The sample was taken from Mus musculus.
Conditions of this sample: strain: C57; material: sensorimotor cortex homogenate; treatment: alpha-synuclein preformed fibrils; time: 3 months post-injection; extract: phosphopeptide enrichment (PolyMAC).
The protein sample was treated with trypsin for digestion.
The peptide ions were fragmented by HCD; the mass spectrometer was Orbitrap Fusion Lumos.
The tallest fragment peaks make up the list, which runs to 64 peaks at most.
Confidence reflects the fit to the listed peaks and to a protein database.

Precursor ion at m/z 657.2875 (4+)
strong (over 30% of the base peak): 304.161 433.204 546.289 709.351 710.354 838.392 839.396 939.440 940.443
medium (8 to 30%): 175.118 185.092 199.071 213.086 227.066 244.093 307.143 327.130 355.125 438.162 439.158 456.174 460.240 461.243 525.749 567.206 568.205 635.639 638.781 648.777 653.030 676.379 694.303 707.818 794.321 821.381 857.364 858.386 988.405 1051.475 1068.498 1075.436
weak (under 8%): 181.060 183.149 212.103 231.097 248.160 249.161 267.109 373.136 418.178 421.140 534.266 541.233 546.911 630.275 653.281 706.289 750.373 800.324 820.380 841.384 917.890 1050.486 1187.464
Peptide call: KVSTC(cam)TDHELENHSMYC(cam)VQC(cam)K - 90%
PTMs: carbamidomethylation on C5, carbamidomethylation on C17 and carbamidomethylation on C20; Chemical formula: C106H168N32O38S4; Monoisotopic mass: 2625.1080 Da; Precursor error: +4.9 ppm; Backbone bonds with an ion: 9 of 20; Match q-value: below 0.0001
Peak annotations: y8 1075.436, y6 857.364, y7 988.405, y2 307.143, y5 694.303, b12²⁺ 707.818, parent-NH3⁴⁺ 653.030, b14³⁺ 546.911, parent-NH3⁴⁺+i 653.281, y19³⁺ 800.324, y3-NH3 418.178, y4 534.266, y14²⁺ 917.890
Another precursor seems to contribute: EDQTEYLEER/2 at m/z 656.29, with y1 175.118, y2 304.161, b3 373.136, y3 433.204, y4 546.289, y5 709.351, y6 838.392, y7 939.440